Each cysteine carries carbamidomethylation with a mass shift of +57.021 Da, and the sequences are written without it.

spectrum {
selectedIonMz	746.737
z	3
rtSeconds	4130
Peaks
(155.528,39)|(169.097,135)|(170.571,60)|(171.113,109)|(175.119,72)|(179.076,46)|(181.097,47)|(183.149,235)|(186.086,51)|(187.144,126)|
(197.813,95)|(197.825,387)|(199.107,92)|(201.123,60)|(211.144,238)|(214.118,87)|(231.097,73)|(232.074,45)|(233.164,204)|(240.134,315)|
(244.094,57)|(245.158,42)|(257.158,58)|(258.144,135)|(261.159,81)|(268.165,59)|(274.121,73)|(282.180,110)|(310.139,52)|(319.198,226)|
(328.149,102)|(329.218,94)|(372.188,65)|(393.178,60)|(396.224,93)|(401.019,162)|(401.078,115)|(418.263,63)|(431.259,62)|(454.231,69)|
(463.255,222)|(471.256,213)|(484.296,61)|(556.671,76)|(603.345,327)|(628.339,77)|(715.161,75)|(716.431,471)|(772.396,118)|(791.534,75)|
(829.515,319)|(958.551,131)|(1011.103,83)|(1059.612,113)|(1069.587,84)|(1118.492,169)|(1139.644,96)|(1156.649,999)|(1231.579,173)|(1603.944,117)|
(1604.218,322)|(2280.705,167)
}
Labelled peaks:
y(3) 319.20
y(4) 418.26
y(5) 2+ 245.16
y(6) 603.35
y(7) 716.43
y(8) 829.52
y(9) 958.55
y(10) 1059.61
y(11) 1156.65
b(3) 258.14
b(5) 471.26
y(2)-NH3 201.12
y(11)-NH3 1139.64
b(2)-H2O 169.10
b(3)-H2O 240.13
b(5)-NH3 454.23
internal AV 171.11
internal PT-H2O 181.10
internal PL-CO 183.15
internal GQ 186.09
internal PT 199.11
internal PL 211.14
internal VN 214.12
internal TE 231.10
internal PLG 268.17
internal EPT-H2O 310.14
internal EPT 328.15
internal SAVN 372.19
internal PLGQ 396.22
Proposed peptide: VSAVNPLGQSEPTELLNAVTAK, 99%
Modified residues: none | Molecular formula: C97H164N26O34 | Intensity explained: 57% | Bonds covered: 11 of 21

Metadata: Sample from Schistosoma mansoni. Sample details: material: esophageal fragment of adult worm; time: adult, 45 days after mouse infection. Proteins were digested with trypsin. What were the spectra measured on? Q Exactive HF.